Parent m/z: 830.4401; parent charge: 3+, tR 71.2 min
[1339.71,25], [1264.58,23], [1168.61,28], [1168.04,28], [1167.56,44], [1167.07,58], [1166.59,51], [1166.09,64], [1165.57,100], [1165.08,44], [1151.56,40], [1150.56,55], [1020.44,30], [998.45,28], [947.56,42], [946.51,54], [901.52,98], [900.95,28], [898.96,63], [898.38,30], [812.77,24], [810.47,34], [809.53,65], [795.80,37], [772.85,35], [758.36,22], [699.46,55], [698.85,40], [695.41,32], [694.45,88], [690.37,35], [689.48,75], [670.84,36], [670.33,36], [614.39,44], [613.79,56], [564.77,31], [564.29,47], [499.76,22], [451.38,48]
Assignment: [TMTpro]-AVVDHGDEVIGFHDGWK[TMTpro] [99%]
Chemical formula: C101[13C]14H171N25[15N]4O32 | Theoretical neutral mass: 2488.2996 Da | Precursor mass error: -0.5 ppm | Bond coverage: 10 of 16 | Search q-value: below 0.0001
Interpreted peaks: 451.38 (y1); 499.76 (b7²⁺); 564.29 (b8²⁺); 613.79 (b9²⁺); 670.84 (b10²⁺); 689.48 (b4); 690.37 (b4 13C); 694.45 (y3); 695.41 (y3 13C); 698.85 (b11²⁺); 772.85 (b12²⁺); 809.53 (y4); 810.47 (y4 13C); 898.38 (b14²⁺); 900.95 (y13²⁺); 946.51 (y5); 947.56 (y5 13C); 998.45 (b7); 1020.44 (b16²⁺); 1150.56 (y7); 1151.56 (y7 13C); 1339.71 (b10)

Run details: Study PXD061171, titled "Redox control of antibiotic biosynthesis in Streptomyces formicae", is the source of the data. This one is from Streptomyces formicae. Sample conditions: material: whole-cell biomass; medium: SFM agar; time: 5 days growth. Protein digestion was performed with trypsin. The mass spectrometer used was Orbitrap Eclipse, with CID as the fragmentation method. Fragment masses are of low resolution, good to about 0.5 m/z.